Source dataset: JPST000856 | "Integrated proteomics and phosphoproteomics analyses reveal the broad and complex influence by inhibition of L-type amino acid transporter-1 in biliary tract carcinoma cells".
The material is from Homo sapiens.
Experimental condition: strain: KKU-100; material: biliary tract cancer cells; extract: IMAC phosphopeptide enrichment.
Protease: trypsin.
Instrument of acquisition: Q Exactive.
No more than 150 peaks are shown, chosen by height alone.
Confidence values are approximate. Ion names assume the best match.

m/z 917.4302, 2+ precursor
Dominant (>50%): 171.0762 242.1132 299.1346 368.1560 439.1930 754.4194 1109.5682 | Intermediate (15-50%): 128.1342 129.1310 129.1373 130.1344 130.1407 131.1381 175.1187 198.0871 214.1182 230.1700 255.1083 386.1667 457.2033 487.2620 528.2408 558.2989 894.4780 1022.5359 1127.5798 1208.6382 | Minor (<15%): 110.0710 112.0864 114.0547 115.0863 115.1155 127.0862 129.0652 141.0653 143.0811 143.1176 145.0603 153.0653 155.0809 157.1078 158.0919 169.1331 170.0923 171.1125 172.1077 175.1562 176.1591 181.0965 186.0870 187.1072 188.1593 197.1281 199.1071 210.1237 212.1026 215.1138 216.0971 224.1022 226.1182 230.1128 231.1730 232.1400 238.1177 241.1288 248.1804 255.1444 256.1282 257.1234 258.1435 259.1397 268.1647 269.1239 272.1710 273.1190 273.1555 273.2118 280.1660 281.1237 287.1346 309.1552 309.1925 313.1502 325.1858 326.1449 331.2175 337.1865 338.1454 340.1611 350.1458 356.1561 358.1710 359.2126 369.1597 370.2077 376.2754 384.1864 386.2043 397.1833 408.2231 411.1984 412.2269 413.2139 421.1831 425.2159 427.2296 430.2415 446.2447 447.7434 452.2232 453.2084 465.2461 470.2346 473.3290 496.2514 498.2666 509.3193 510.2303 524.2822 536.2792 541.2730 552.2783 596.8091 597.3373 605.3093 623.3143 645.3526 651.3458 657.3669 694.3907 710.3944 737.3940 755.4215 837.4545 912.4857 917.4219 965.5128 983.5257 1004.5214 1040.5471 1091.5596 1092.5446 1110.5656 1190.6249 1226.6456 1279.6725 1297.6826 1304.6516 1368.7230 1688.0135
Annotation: y1 = 175.12, y2 = 232.14, y4 = 430.24, y5 = 487.26, y6 = 558.30, y7 = 657.37, y8 = 754.42, b1 = 114.05, b2 = 171.08, b3 = 242.11, b4 = 299.13, b5 = 386.17, b6 = 457.20, b7 = 528.24, y1-H2O = 157.11, y1-NH3 = 158.09, y2-NH3 = 215.11, y4-H2O = 412.23, y4-NH3 = 413.21, y5-NH3 = 470.23, y6-NH3 = 541.27, y8-NH3 = 737.39, y9-H3PO4 = 837.45, y10-H3PO4 = 894.48, y10-H3PO4^2+ = 447.74, y11-H3PO4 = 965.51, y12-H3PO4 = 1022.54, y13-H3PO4 = 1109.57, y14-H3PO4 = 1208.64, y15-H3PO4 = 1279.67, b2-H2O = 153.07, b3-H2O = 224.10, b4-H2O = 281.12, b5-H2O = 368.16, b6-H2O = 439.19, b7-H2O = 510.23, a2 = 143.08, a3 = 214.12, a5 = 358.17, precursor^2+ = 917.42, internal-GP-CO = 127.09, internal-GA = 129.07, internal-AV-CO = 143.12, internal-GS = 145.06, internal-GP = 155.08, internal-PV-CO = 169.13, internal-AV = 171.11, internal-PT-H2O = 181.10, internal-GAG = 186.09, internal-VS = 187.11, internal-PV = 197.13, internal-AGS-H2O = 198.09, internal-PT = 199.11, internal-SAA-H2O = 212.10, internal-AGS = 216.10, internal-AGP = 226.12, internal-SAA = 230.11, internal-GPT-H2O = 238.12, internal-GPT = 256.13, internal-AVS = 258.14, internal-PVA = 268.16, internal-GAGS = 273.12, internal-AGSA = 287.13, internal-GPTG = 313.15, internal-PVAG = 325.19, imm R-NH3 = 112.09, reporter ion = 128.13, reporter ion = 129.13, reporter ion = 129.14, reporter ion = 130.13, reporter ion = 130.14, reporter ion = 131.14, b5-H2O isotope = 369.16, y8 isotope = 755.42, y13-H3PO4 isotope = 1110.57
First choice: [Acetyl]-AGAGSAAVSGAGT[Phospho]PVAGPTGR
Match confidence: 60%
Other candidates: [Acetyl]-AGAGSAAVS[Phospho]GAGTPVAGPTGR, 40%
Same sequence; the site is what is uncertain.
Source protein: SNARE-associated protein Snapin (SNAPIN, O95295)
Protein positions: 2-22
Organism: Homo sapiens
Measured neutral mass: 1832.846 Da